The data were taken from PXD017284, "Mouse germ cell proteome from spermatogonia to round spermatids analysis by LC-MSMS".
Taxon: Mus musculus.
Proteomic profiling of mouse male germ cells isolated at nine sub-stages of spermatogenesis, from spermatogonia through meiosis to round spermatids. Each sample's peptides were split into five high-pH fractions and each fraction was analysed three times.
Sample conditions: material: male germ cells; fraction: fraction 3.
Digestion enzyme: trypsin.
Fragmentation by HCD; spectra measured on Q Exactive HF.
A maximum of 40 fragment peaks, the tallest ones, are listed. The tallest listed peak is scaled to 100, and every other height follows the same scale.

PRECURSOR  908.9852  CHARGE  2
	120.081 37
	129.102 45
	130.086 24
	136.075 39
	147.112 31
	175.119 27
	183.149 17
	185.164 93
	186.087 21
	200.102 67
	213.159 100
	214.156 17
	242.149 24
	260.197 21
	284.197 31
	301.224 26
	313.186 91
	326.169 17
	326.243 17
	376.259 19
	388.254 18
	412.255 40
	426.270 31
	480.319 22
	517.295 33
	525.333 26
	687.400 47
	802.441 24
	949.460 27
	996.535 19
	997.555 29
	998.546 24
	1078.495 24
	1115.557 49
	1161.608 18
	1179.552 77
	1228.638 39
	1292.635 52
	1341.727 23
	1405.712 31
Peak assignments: y1 +K at 147.11, y2 +L at 260.20, y3 +Q at 388.25, y4 +E at 517.30, y6 +GI at 687.40, y8 +M[Oxidation]D at 949.46, y9 +E at 1078.50, y10 +T at 1179.55, y11 +L at 1292.64, y12 +L at 1405.71, b2 +VL at 213.16, b3 +A at 284.20, b4 +Q at 412.26, b5 +L at 525.33, y1-H2O at 129.10, y1-NH3 at 130.09, y10-CH4SO at 1115.56, y11-CH4SO at 1228.64, y12-CH4SO at 1341.73, a2 at 185.16, internal AQ at 200.10, internal QL-CO at 214.16, internal QL at 242.15, internal LAQ at 313.19, internal LAQL at 426.27
ID: VLAQLLTEM[Oxidation]DGIEQLK
Chance of being right: 99%
Modified residues: oxidation on M9; Formula: C79H137N19O27S; Mass error: -5.1 ppm; Intensity explained: 75%; Bonds covered: 12 of 15; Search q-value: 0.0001; Protein match: ATPase family gene 2 protein homolog A (Afg2a, Q3UMC0); Neutral mass: 1815.956 Da